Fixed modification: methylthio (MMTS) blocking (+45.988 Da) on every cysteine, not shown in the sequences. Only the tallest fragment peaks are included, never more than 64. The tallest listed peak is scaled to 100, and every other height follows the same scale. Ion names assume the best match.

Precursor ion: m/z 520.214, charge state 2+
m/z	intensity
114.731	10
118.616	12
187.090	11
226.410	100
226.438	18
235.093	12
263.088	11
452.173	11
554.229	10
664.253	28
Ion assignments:
| m/z | ion |
|---|---|
| 452.173 | y3 +CQR |
| 664.253 | y5 +PD |
| 263.088 | b2 +MM |
| 235.093 | a2 |
Top hit: MMIPDCQR (0.90)
Elemental formula: C40H70N12O12S4 | Share of listed intensity explained: 28% | Cleavages seen: 3 of 7 | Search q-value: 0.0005 | Species: Homo sapiens | Precursor neutral mass: 1038.413 Da | Residues the ladder does not order: P4-D5, C6-R8

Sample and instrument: Species sampled: Homo sapiens. Sample conditions: strain: HEK293T; material: whole-cell lysate; extract: none (whole-cell digest); pool: Control-PEROXO and HA-PEROXO cells combined, high pH fractionated. The protein sample was treated with trypsin for digestion. Mass spectrometer: Q Exactive HF-X.